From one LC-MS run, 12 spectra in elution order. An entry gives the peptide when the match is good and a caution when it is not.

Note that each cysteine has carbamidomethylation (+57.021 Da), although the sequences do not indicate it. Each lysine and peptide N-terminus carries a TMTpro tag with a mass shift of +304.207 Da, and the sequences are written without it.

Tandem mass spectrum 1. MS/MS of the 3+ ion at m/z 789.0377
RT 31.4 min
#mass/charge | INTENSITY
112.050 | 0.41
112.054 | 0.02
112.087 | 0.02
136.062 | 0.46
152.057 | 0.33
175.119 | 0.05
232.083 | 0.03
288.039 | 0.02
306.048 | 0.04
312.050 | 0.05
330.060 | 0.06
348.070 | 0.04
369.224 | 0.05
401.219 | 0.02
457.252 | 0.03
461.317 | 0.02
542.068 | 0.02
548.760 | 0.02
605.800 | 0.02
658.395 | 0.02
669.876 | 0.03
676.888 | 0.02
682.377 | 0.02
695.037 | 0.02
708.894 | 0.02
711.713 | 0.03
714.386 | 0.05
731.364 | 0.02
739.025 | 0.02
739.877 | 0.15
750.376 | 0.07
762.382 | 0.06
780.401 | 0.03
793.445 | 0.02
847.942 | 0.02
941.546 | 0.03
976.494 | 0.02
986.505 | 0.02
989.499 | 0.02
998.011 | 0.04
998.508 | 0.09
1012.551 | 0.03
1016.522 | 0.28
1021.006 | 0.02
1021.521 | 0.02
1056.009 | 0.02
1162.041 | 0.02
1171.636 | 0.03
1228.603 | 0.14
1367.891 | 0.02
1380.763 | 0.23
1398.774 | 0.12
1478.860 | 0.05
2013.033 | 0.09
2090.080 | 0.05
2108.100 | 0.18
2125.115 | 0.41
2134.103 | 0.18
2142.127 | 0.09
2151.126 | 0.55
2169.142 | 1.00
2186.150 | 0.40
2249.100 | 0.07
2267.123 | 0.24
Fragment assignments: 175.119 (y1 +R) | 457.252 (y4 +PAN) | 401.219 (y7^2 +STR) | 1016.522 (y9 +SQ) | 1228.603 (y11 +PD) | 461.317 (b1 +R) | 998.508 (y9-18) | 605.800 (y11-18^2) | 658.395 (b3-98) | 112.087 (imm(R-17))
Proposed peptide: RQS[+79.9663]LTS[+79.9663]PDSQSTRPANR (prob. 0.30); RQSLTS[+79.9663]PDS[+79.9663]QSTRPANR (prob. 0.20); RQSLT[+79.9663]S[+79.9663]PDSQSTRPANR (prob. 0.15); RQS[+79.9663]LTSPDS[+79.9663]QSTRPANR (prob. 0.10)

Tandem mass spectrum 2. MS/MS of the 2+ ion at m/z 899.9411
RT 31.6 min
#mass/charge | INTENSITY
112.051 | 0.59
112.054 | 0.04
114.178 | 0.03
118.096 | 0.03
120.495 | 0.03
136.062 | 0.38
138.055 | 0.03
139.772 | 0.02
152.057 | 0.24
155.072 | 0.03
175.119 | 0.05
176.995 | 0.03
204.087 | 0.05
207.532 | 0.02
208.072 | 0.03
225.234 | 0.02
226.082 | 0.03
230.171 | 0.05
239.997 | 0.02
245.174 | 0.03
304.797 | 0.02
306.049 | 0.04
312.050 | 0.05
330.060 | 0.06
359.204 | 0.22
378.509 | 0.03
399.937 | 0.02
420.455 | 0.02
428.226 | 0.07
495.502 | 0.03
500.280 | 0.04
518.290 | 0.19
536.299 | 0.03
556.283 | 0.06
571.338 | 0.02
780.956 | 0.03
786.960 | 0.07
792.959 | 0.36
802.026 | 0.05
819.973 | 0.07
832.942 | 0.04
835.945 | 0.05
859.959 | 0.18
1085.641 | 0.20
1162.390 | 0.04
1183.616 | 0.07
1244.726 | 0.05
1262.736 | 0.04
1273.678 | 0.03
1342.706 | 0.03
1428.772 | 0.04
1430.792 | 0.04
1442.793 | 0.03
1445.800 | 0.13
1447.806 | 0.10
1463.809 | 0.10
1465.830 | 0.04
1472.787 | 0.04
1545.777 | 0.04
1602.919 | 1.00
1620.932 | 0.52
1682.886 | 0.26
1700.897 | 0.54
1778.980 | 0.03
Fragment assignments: 175.119 (y1 +R) | 359.204 (y3 +PS) | 1183.616 (y7) | 1273.678 (b6) | 428.226 (y4-98) | 556.283 (y5-98) | 1085.641 (y7-98) | 518.290 (b3-98) | 1342.706 (b7-98)
Proposed peptide: GSS[+79.9663]PKQS[+79.9663]PSR (prob. 0.80); GS[+79.9663]SPKQS[+79.9663]PSR (prob. 0.05)

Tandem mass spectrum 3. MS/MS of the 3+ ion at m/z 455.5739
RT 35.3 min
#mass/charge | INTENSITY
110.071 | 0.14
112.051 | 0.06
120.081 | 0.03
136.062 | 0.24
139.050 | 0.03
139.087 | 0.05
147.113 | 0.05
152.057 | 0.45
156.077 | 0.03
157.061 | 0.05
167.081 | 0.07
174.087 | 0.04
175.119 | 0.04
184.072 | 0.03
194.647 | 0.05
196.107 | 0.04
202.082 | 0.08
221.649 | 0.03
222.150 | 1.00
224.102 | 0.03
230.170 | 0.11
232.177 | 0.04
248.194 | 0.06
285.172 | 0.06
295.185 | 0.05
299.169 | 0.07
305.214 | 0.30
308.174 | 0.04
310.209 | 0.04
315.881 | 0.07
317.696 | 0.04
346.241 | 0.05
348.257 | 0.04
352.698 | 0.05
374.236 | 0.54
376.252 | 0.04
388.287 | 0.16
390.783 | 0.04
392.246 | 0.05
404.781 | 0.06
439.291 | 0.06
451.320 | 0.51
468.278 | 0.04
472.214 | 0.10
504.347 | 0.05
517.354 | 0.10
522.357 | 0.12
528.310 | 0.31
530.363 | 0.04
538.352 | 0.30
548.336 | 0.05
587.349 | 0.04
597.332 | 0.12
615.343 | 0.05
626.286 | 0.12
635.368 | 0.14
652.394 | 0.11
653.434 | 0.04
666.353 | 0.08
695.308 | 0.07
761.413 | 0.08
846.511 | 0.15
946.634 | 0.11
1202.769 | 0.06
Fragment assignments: 451.320 (y1 +K) | 538.352 (y2 +S) | 652.394 (y3 +N) | 472.214 (b1 +S[+79.9663]) | 626.286 (b3 +PG) | 635.368 (y3-17) | 317.696 (y3-18^2) | 528.310 (b3-98) | 615.343 (b4-98) | 695.308 (b4-18) | 305.214 (cleaved tag)
Proposed peptide: S[+79.9663]PGSNSK (prob. 0.99)
Calculated monoisotopic mass: 1363.6994 Da; Backbone bonds with an ion: 5 of 6; Residues the ladder does not order: P2-G3

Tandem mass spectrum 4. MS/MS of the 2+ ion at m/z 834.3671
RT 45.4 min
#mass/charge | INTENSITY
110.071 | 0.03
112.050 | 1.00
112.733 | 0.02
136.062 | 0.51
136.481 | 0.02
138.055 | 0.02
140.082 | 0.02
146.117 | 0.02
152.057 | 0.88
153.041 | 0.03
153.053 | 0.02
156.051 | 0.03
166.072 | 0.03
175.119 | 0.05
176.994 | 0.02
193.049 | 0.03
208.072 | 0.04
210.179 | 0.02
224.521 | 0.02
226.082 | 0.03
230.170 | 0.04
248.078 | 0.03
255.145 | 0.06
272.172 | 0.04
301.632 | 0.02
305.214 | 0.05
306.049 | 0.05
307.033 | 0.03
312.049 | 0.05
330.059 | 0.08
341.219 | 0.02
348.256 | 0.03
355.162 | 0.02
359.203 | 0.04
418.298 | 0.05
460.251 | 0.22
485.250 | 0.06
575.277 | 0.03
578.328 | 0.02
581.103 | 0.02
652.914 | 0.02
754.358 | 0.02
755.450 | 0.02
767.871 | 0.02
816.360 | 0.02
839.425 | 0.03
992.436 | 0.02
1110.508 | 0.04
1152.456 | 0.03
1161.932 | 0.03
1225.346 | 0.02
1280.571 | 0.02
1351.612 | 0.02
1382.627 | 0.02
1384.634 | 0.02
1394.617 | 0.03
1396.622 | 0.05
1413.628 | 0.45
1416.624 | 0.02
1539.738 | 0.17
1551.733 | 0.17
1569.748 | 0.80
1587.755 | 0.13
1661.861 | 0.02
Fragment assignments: 175.119 (y1 +R) | 272.172 (y2 +P) | 359.203 (y3 +S) | 460.251 (y4 +T) | 575.277 (y5 +D) | 418.298 (b1 +L) | 578.328 (b2 +C) | 839.425 (b5 +SSS) | 255.145 (y2-17) | 992.436 (y10-98) | 1152.456 (y11-98) | 1110.508 (b8-98) | 305.214 (cleaved tag)
Proposed peptide: LCSSSSS[+79.9663]DTSPR (prob. 0.50); LCSSSS[+79.9663]SDTSPR (prob. 0.35)

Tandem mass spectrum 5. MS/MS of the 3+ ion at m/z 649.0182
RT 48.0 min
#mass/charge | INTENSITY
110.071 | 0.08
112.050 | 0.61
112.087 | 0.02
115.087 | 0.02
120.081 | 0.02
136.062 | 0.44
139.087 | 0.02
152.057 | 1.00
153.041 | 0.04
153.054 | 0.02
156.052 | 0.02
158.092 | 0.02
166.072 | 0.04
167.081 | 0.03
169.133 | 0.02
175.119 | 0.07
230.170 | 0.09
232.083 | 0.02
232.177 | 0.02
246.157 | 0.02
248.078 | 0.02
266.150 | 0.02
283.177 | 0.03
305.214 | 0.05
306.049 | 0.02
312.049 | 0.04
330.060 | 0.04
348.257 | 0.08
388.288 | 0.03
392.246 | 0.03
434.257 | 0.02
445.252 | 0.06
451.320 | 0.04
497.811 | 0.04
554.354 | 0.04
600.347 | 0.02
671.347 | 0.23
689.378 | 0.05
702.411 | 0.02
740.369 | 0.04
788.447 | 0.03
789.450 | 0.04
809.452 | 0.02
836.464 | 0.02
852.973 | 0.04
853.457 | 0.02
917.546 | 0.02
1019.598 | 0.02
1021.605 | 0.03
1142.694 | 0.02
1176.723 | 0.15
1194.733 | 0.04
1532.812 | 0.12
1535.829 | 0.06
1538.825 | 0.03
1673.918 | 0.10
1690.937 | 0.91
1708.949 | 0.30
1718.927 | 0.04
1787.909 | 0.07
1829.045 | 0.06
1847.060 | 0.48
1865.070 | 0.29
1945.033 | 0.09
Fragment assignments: 175.119 (y1 +R) | 246.157 (y2 +A) | 445.252 (y4 +AQ) | 671.347 (y6 +PE) | 434.257 (b1 +E) | 497.811 (b3^2 +KQ) | 554.354 (b4^2 +L) | 158.092 (y1-17) | 740.369 (y7-98) | 853.457 (y8-98) | 1176.723 (b5-98) | 1945.033 (parent) | 112.087 (imm(R-17)) | 305.214 (cleaved tag)
Proposed peptide: EKQLS[+79.9663]PEAQAR (prob. 0.90)
Calculated monoisotopic mass: 1944.0327 Da; Backbone bonds with an ion: 7 of 10; Residues the ladder does not order: K2-Q3, P6-E7, A8-Q9

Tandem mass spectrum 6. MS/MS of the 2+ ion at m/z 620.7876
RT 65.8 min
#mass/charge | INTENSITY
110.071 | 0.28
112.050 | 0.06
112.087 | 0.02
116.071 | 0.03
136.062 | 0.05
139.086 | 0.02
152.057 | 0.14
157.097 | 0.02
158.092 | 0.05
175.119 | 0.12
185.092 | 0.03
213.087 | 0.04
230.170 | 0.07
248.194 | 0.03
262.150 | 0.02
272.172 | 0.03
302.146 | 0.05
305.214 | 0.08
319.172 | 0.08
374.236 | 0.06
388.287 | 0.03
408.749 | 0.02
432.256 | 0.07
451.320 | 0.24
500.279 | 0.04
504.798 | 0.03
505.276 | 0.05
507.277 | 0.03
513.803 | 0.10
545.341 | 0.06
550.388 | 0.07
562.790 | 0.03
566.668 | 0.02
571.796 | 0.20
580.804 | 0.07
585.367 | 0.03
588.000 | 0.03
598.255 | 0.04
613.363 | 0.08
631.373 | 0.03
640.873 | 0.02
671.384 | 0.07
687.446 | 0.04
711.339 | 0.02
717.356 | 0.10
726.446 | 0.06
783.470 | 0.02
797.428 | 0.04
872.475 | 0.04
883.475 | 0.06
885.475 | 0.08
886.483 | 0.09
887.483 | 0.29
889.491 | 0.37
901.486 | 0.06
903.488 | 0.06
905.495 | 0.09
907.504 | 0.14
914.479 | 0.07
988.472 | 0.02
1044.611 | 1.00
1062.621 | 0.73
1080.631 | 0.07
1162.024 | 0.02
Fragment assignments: 175.119 (y1 +R) | 262.150 (y2 +S) | 319.172 (y3 +G) | 432.256 (y4 +I) | 545.341 (y5 +I) | 158.092 (y1-17) | 302.146 (y3-17) | 671.384 (y7-98) | 598.255 (b3-98) | 711.339 (b4-98) | 571.796 (parent-98^2) | 112.087 (imm(R-17)) | 305.214 (cleaved tag)
Proposed peptide: S[+79.9663]GS[+79.9663]IIGSR (prob. 0.90)
Calculated monoisotopic mass: 1239.5586 Da; Backbone bonds with an ion: 5 of 7; Residues the ladder does not order: S1-S3

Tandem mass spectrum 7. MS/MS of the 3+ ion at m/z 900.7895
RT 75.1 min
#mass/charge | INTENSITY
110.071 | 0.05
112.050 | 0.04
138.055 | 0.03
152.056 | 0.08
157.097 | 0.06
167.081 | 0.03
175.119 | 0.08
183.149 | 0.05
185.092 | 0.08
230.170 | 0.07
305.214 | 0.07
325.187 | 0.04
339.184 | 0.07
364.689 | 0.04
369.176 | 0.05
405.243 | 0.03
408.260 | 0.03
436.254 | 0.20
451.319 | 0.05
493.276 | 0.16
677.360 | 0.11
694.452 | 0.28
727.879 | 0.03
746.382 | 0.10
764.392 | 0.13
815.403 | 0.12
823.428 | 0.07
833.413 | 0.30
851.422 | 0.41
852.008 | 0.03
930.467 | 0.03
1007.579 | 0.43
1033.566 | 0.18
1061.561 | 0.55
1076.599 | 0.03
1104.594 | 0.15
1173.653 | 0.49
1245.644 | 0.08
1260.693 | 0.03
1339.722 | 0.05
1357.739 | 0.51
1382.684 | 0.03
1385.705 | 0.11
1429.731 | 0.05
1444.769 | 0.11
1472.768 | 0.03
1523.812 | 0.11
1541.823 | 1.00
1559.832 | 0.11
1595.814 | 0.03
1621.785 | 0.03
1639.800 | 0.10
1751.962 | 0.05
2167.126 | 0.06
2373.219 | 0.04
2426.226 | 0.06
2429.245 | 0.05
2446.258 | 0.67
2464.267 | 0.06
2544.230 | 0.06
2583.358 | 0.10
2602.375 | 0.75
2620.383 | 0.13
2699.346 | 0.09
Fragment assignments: 175.119 (y1 +R) | 694.452 (y3 +SK) | 405.243 (y4^2 +D) | 1007.579 (y6 +PT) | 1639.800 (y12) | 436.254 (b1 +M) | 493.276 (b2 +G) | 677.360 (b4 +PS) | 764.392 (b5 +S) | 851.422 (b6 +S) | 1061.561 (b8 +PI) | 1245.644 (b10 +PS) | 1429.731 (b12 +PS) | 1076.599 (y7-98) | 1173.653 (y8-98) | 1260.693 (y9-98) | 1357.739 (y10-98) | 1444.769 (y11-98) | 1541.823 (y12-98) | 1621.785 (y12-18) | 1751.962 (y14-98) | 2167.126 (y19-98) | 746.382 (b5-18) | 833.413 (b6-18) | 930.467 (b7-18) | 1595.814 (b14-98) | 408.260 (a1) | 823.428 (a6) | 1033.566 (a8) | 157.097 (int(PS-28)) | 167.081 (int(PS-18)) | 185.092 (int(PS)) | 369.176 (int(PSPS)) | 305.214 (cleaved tag)
Proposed peptide: MGPSSSPIPSPSPS[+79.9663]PTDSKR (prob. 0.99)
Calculated monoisotopic mass: 2699.3487 Da; Backbone bonds with an ion: 12 of 19; Residues the ladder does not order: P3-S4, P7-I8, P9-S10, P11-S12, P13-S14, P15-T16, S18-K19

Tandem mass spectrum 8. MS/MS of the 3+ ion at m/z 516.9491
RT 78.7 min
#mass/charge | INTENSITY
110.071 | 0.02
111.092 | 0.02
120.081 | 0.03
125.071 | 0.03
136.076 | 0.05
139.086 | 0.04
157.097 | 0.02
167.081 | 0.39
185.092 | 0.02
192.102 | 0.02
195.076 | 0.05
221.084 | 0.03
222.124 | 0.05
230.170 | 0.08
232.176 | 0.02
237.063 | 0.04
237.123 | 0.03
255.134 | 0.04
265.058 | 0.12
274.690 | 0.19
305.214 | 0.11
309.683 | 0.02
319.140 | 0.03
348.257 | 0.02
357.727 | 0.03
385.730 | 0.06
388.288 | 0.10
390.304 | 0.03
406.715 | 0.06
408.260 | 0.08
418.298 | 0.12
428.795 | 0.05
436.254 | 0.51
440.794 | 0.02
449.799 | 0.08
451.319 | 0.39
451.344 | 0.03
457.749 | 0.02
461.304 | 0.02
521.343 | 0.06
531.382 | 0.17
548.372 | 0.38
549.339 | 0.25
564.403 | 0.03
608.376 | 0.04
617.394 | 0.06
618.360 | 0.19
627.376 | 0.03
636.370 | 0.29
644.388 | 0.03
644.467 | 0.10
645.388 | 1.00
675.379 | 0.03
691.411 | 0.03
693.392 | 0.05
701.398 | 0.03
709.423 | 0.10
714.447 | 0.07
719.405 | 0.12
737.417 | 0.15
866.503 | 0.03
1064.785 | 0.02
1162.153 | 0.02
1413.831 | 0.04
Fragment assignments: 451.319 (y1 +K) | 548.372 (y2 +P) | 274.690 (y2^2) | 406.715 (y4^2 +PS[+79.9663]) | 436.254 (b1 +M) | 549.339 (b2 +I) | 636.370 (b3 +S) | 737.417 (b4 +T) | 617.394 (y3-98) | 714.447 (y4-98) | 357.727 (y4-98^2) | 618.360 (b3-18) | 719.405 (b4-18) | 408.260 (a1) | 521.343 (a2) | 608.376 (a3) | 709.423 (a4) | 237.063 (int(PS[+79.9663]-28)) | 265.058 (int(PS[+79.9663])) | 305.214 (cleaved tag)
Proposed peptide: MISTPS[+79.9663]PK (prob. 0.99)
Calculated monoisotopic mass: 1547.8280 Da; Backbone bonds with an ion: 6 of 7; Residues the ladder does not order: P5-S6

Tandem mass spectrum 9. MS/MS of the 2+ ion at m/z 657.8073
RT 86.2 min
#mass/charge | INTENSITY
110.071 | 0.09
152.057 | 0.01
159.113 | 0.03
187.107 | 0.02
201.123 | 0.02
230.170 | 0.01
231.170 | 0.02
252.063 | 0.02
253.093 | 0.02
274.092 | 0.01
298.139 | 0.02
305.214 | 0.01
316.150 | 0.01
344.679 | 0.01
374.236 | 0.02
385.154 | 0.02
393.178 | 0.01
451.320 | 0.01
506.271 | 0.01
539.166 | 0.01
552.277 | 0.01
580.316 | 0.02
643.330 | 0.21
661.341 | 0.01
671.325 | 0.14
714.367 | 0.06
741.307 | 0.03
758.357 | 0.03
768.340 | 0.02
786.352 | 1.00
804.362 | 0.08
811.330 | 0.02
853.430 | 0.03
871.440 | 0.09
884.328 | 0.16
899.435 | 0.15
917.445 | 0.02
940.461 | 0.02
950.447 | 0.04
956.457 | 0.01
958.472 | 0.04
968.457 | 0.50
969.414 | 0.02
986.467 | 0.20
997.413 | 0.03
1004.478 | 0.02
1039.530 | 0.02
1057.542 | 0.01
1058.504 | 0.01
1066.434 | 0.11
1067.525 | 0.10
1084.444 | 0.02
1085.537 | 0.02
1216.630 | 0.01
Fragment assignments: 231.170 (y2 +VL) | 884.328 (b4) | 997.413 (b5 +L) | 1084.444 (b6 +S) | 671.325 (b3-98) | 786.352 (b4-98) | 899.435 (b5-98) | 986.467 (b6-98) | 1066.434 (b6-18) | 1085.537 (b7-98) | 741.307 (a3) | 969.414 (a5) | 159.113 (int(SV-28)) | 187.107 (int(SV)) | 201.123 (int(LS)) | 253.093 (int(HD)) | 298.139 (int(DLS-18)) | 316.150 (int(DLS)) | 110.071 (imm(H)) | 305.214 (cleaved tag)
Proposed peptide: S[+79.9663]CHDLSVL (prob. 0.99)
Calculated monoisotopic mass: 1313.6011 Da; Backbone bonds with an ion: 3 of 7; Residues the ladder does not order: S1-D4, V7-L8

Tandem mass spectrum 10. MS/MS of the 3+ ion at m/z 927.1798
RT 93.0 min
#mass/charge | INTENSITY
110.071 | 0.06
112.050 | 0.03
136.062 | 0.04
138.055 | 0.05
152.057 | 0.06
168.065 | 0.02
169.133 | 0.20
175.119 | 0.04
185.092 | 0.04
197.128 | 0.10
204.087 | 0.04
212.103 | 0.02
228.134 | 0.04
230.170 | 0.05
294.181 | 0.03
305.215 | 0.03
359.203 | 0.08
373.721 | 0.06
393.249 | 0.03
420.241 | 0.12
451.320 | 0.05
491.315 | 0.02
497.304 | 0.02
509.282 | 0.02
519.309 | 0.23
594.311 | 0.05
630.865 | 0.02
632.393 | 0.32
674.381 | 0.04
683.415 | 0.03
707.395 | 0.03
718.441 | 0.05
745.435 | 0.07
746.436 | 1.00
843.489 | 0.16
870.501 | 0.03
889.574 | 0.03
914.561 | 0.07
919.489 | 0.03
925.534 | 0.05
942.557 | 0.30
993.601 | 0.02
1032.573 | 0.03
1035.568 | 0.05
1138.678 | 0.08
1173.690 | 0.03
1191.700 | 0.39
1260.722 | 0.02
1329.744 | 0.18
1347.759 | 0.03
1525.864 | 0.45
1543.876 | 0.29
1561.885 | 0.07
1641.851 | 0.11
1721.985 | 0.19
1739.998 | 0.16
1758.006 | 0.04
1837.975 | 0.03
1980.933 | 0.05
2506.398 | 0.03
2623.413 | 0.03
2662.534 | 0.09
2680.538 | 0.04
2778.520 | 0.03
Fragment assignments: 175.119 (y1 +R) | 359.203 (y3 +PS) | 993.601 (y6 +TTK) | 497.304 (y6^2) | 1191.700 (y8 +PT) | 1641.851 (y12) | 1837.975 (y14 +PV) | 919.489 (y14^2) | 420.241 (b1 +D) | 519.309 (b2 +V) | 632.393 (b3 +L) | 746.436 (b4 +N) | 843.489 (b5 +P) | 942.557 (b6 +V) | 1138.678 (b8 +PV) | 1173.690 (y8-18) | 1260.722 (y9-98) | 630.865 (y9-98^2) | 1347.759 (y10-98) | 674.381 (y10-98^2) | 1543.876 (y12-98) | 1739.998 (y14-98) | 870.501 (y14-98^2) | 925.534 (b6-17) | 491.315 (a2) | 718.441 (a4) | 914.561 (a6) | 169.133 (int(PV-28)) | 185.092 (int(PS)) | 197.128 (int(PV)) | 212.103 (int(NP)) | 228.134 (int(LN)) | 294.181 (int(PVP)) | 393.249 (int(PVPV)) | 305.215 (cleaved tag)
Proposed peptide: DVLNPVPVPVSS[+79.9663]PTTTKPSR (prob. 0.99)
Calculated monoisotopic mass: 2778.5178 Da; Backbone bonds with an ion: 11 of 19; Residues the ladder does not order: P7-V8, P9-S12, P13-T14, T15-K17, P18-S19

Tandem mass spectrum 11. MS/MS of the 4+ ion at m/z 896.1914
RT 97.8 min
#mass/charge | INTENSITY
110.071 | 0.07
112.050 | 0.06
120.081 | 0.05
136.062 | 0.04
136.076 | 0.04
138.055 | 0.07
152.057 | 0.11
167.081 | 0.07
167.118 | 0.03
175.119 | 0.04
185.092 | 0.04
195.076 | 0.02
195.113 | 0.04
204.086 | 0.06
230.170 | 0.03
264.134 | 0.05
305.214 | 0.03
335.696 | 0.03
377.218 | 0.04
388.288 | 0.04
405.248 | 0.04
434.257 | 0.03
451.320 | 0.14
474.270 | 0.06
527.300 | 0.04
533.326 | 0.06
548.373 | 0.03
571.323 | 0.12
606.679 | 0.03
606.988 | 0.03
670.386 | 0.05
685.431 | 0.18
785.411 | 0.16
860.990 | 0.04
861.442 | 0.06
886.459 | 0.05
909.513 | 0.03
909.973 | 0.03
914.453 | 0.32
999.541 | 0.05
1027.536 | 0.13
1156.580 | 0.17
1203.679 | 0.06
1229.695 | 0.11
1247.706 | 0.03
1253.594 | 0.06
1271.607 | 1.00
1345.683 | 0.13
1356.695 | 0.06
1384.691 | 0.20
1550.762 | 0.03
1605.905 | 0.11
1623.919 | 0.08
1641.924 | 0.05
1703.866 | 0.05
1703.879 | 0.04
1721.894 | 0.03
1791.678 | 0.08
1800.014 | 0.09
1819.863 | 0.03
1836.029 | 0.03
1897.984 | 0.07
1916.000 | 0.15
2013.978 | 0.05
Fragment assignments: 451.320 (y1 +K) | 685.431 (y3 +PH) | 1345.683 (y9) | 1819.863 (y13) | 2013.978 (y15 +PP) | 434.257 (b1 +E) | 533.326 (b2 +V) | 670.386 (b3 +H) | 335.696 (b3^2) | 785.411 (b4 +D) | 914.453 (b5 +E) | 1027.536 (b6 +L) | 1156.580 (b7 +E) | 1271.607 (b8 +D) | 1384.691 (b9 +L) | 527.300 (y7-98^2) | 1247.706 (y9-98) | 1721.894 (y13-98) | 909.973 (y14-98^2) | 1916.000 (y15-98) | 1253.594 (b8-18) | 1550.762 (b11-18) | 886.459 (a5) | 999.541 (a6) | 1356.695 (a9) | 167.081 (int(PS-18)) | 167.118 (int(PP-28)) | 185.092 (int(PS)) | 195.113 (int(PP)) | 405.248 (int(PPPL)) | 110.071 (imm(H)) | 305.214 (cleaved tag)
Proposed peptide: EVHDELEDLPSPPPPLS[+79.9663]PPPTTS[+79.9663]PHK (prob. 0.75); EVHDELEDLPSPPPPLS[+79.9663]PPPT[+79.9663]TSPHK (prob. 0.10); EVHDELEDLPSPPPPLS[+79.9663]PPPTT[+79.9663]SPHK (prob. 0.10)

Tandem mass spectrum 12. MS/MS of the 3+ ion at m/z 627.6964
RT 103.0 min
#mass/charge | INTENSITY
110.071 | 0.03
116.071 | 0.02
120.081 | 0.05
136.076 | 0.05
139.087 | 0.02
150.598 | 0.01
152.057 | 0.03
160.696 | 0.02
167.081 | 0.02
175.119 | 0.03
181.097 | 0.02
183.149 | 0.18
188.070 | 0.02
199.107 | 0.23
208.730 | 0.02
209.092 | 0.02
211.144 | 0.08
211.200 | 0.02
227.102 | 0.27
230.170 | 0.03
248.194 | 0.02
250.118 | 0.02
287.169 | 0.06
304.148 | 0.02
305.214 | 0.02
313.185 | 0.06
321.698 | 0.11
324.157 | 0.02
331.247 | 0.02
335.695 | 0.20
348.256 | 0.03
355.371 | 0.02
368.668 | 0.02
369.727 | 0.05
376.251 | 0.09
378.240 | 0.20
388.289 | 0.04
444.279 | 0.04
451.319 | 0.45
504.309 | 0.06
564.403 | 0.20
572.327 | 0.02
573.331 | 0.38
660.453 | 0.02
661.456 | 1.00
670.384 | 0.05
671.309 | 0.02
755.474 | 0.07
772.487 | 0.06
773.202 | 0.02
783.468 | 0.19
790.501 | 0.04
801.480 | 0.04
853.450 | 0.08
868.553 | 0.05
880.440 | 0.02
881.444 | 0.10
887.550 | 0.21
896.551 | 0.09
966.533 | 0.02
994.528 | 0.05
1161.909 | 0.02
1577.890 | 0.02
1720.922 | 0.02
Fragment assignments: 451.319 (y1 +K) | 564.403 (y2 +L) | 661.456 (y3 +P) | 790.501 (y4 +E) | 887.550 (y5 +P) | 444.279 (y5^2) | 376.251 (b1 +A) | 504.309 (b2 +Q) | 671.309 (b3 +S[+79.9663]) | 881.444 (b5 +PL) | 994.528 (b6 +L) | 772.487 (y4-18) | 573.331 (b3-98) | 670.384 (b4-98) | 783.468 (b5-98) | 896.551 (b6-98) | 348.256 (a1) | 853.450 (a5) | 966.533 (a6) | 183.149 (int(PL-28)) | 199.107 (int(PE-28)) | 209.092 (int(PE-18)) | 211.144 (int(PL)) | 227.102 (int(PE)) | 324.157 (int(PEP)) | 305.214 (cleaved tag)
Proposed peptide: AQS[+79.9663]PLLPEPLK (prob. 0.99)
Calculated monoisotopic mass: 1880.0669 Da; Backbone bonds with an ion: 9 of 10; Residues the ladder does not order: P4-L5

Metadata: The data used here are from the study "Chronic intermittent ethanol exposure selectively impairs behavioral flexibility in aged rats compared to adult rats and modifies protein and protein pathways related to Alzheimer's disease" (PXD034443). The sample was sourced from Rattus norvegicus. Recorded for this sample: material: hippocampus; time: young adult (8 weeks old at start); extract: phosphopeptide enrichment; tmt mix: ethanol gavage and water gavage rats; fraction: 10. enzyme=trypsin. Recorded on Q Exactive HF.